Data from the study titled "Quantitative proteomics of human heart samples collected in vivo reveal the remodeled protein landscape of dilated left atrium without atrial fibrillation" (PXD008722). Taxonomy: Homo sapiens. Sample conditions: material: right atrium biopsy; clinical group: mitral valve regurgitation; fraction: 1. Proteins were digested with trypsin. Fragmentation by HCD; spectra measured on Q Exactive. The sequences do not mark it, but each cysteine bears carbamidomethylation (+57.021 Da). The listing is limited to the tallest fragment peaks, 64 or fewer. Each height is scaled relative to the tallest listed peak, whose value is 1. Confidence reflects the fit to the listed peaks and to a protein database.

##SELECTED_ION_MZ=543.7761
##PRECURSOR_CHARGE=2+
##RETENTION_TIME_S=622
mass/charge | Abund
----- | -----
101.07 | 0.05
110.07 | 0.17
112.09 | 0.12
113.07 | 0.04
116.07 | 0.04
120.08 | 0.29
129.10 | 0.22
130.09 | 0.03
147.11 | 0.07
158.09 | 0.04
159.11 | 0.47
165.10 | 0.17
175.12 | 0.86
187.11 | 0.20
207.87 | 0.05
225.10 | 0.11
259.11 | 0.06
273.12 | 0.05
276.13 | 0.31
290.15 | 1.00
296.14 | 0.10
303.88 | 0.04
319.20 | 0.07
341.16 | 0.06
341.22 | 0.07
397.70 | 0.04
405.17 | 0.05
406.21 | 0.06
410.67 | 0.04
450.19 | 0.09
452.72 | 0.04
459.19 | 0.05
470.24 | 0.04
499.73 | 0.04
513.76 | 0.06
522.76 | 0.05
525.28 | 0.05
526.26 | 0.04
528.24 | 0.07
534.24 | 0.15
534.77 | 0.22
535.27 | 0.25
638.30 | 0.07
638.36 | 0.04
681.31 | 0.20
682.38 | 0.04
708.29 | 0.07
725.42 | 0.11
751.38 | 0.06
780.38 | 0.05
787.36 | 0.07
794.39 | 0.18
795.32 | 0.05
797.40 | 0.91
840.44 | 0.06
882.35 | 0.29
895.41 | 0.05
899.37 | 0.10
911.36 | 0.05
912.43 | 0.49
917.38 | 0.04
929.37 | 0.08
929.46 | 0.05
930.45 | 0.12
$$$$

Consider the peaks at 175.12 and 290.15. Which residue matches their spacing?
The residue mass of aspartate (D) is 115.03, which matches the gap of 115.03.

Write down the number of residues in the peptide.
The peptide has 8 residues.

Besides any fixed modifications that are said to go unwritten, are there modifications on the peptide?
No.

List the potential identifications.
1. FQIHRDDR (0.95)

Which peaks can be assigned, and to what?
290.15,y2
797.40,b6
175.12,y1
912.43,b7
276.13,b2
120.08,immonium F
535.27,precursor-NH3²⁺
534.77,precursor-H2O²⁺
681.31,y5-NH3
794.39,y6-NH3
110.07,immonium H
112.09,immonium R-NH3
406.21,y6²⁺
341.16,y5-NH3²⁺
259.11,b2-NH3
780.38,b6-NH3
405.17,y3
101.07,immonium Q
895.41,b7-NH3
273.12,y2-NH3
158.09,y1-NH3
470.24,y7²⁺
397.70,y6-NH3²⁺
682.38,b5

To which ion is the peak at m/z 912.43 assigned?
The annotation at m/z 912.43 is b7, which stands for the first 7 residues (FQIHRDD), charge 1+.

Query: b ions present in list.
b2, b5, b6 and b7.

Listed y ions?
y1, y2, y3, y6 and y7.

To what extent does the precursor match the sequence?
We calculate m/z 543.7756, so the error is +0.9 ppm.